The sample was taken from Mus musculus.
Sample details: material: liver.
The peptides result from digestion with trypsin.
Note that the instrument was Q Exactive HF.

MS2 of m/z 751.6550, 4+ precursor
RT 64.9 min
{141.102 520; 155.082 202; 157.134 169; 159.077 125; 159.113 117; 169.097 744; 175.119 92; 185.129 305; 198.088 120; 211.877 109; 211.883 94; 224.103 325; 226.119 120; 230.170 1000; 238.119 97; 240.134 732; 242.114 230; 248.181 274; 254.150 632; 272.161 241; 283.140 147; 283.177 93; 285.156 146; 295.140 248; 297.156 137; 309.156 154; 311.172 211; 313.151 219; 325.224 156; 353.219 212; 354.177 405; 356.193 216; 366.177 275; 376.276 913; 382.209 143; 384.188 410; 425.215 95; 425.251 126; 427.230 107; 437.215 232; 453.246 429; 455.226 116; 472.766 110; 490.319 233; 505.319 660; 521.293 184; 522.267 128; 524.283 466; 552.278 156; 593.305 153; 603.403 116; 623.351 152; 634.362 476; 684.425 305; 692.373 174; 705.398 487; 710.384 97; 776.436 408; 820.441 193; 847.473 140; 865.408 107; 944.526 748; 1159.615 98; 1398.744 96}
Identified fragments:
  376.28 y1 +K[TMT6plex]
  505.32 y2 +E
  634.36 y3 +E
  705.40 y4 +A
  776.44 y5 +A
  847.47 y6 +A
  944.53 y7 +P
  472.77 y7++
  1159.62 y10 +GSA
  1398.74 y13 +PAA
  185.13 b2 +LA
  272.16 b3 +S
  254.15 b3-H2O
  353.22 b4-H2O
  157.13 a2
  224.10 int(PGS-H2O)
  226.12 int(PAG)
  240.13 int(AAP)
  242.11 int(PGS)
  283.14 int(PAGG)
  285.16 int(GGAV)
  297.16 int(AAPG)
  311.17 int(AAPA)
  313.15 int(APGS)
  354.18 int(PAGGA)
  384.19 int(PGSAA)
  453.25 int(PAGGAV)
  455.23 int(PAAGSA)
  230.17 intact tag
Peptide call: LASVPAGGAVAVSAAPGSAAPAAGSAPAAAEEK[TMT6plex] (very likely)
PTMs: a TMT 6/10/11-plex tag on K33 | Formula: C127[13C]4H216N35[15N]O44 | Mass error: +1.1 ppm | Intensity explained: 60% | Order taken from the database: L1-A2, V4-A20, P21-A23, G24-A26